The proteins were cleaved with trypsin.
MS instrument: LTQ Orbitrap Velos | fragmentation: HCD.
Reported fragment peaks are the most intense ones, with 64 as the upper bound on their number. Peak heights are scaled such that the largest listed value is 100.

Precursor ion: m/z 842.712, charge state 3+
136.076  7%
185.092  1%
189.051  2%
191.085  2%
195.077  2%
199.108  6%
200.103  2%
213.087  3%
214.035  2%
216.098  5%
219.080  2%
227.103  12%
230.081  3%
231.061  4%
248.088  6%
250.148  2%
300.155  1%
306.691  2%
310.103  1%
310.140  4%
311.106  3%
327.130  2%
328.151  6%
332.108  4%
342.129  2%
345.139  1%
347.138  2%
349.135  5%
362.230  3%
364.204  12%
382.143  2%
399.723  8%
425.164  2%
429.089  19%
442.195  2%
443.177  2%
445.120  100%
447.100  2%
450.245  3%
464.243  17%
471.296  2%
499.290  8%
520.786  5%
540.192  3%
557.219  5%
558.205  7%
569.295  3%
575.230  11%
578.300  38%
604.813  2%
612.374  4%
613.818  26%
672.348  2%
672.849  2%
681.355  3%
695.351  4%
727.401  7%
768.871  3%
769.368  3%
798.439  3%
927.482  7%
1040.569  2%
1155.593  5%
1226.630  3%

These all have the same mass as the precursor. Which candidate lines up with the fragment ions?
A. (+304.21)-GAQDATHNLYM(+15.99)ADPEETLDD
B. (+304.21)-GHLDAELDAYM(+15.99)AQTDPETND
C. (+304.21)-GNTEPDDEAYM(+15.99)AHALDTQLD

B fits best. b and y ions matched to peaks: 1 for A, 22 for B and 1 for C.

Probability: 99%
Peak annotations: 248.09 = y2 +ND, 349.14 = y3 +T, 575.23 = y5 +PE, 362.23 = b1 +(+304.21)-G, 499.29 = b2 +H, 250.15 = b2++, 612.37 = b3 +L, 306.69 = b3++, 727.40 = b4 +D, 364.20 = b4++, 798.44 = b5 +A, 399.72 = b5++, 927.48 = b6 +E, 464.24 = b6++, 1040.57 = b7 +L, 520.79 = b7++, 1155.59 = b8 +D, 578.30 = b8++, 1226.63 = b9 +A, 613.82 = b9++, 695.35 = b10++ +Y, 768.87 = b11++ +M(+15.99), 230.08 = y2-H2O, 231.06 = y2-NH3, 332.11 = y3-NH3, 557.22 = y5-H2O, 558.21 = y5-NH3, 569.30 = b8-H2O++, 604.81 = b9-H2O++, 471.30 = a2, 185.09 = internal-DP-CO, 191.09 = internal-M(+15.99)A-CO, 199.11 = internal-PE-CO, 200.10 = internal-AQ, 213.09 = internal-DP, 216.10 = internal-TN, 219.08 = internal-M(+15.99)A, 227.10 = internal-PE, 300.16 = internal-LDA, 310.14 = internal-PET-H2O, 311.11 = internal-YM(+15.99), 327.13 = internal-QTD-H2O, 328.15 = internal-PET, 342.13 = internal-DPE, 345.14 = internal-QTD, 347.14 = internal-M(+15.99)AQ, 382.14 = internal-AYM(+15.99), 442.20 = internal-QTDP, 443.18 = internal-TDPE, 136.08 = immonium Y, 769.37 = b11++ isotope